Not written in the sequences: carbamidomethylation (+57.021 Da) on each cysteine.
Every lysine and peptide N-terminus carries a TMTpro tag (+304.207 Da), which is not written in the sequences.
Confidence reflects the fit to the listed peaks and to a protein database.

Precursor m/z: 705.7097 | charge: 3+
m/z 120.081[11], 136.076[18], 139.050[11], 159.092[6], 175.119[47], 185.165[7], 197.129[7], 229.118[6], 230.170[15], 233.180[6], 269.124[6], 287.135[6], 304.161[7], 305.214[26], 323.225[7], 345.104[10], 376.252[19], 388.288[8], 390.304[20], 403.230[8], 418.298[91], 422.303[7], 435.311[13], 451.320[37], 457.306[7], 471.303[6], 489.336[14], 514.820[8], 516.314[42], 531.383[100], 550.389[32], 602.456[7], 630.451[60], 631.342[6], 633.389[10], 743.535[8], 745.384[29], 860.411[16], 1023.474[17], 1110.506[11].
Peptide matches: {"IIVIM(ox)DSYDNDLVER": 0.90}
Theoretical neutral mass: 2114.0890 Da
Precursor mass error: +8.6 ppm
Bond coverage: 13 of 14
From protein: Long-chain-fatty-acid--CoA ligase 1 (Acsl1, P18163)
Protein positions: 224-238
Taxon: Rattus norvegicus
Observed mass: 2114.107 Da
Order not fixed by the main ion series: M5-D6
Peaks accounted for:
531.383,b2
418.298,b1
630.451,b3
175.119,y1
516.314,y4
745.384,y6
305.214,cleaved tag
390.304,a1
136.076,immonium Y
1023.474,y8
860.411,y7
1110.506,y9
345.104,int. DND
403.230,y3
743.535,b4
304.161,y2
602.456,a3
631.342,y5
287.135,y2-NH3
229.118,int. DL

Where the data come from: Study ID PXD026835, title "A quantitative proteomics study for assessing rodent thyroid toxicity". Taxonomy: Rattus norvegicus. Recorded for this sample: strain: Wistar (RjHan:WI), male; material: liver; fraction: 2. Enzyme: trypsin. Mass spectrometer: Q Exactive HF. Fragmentation method: HCD.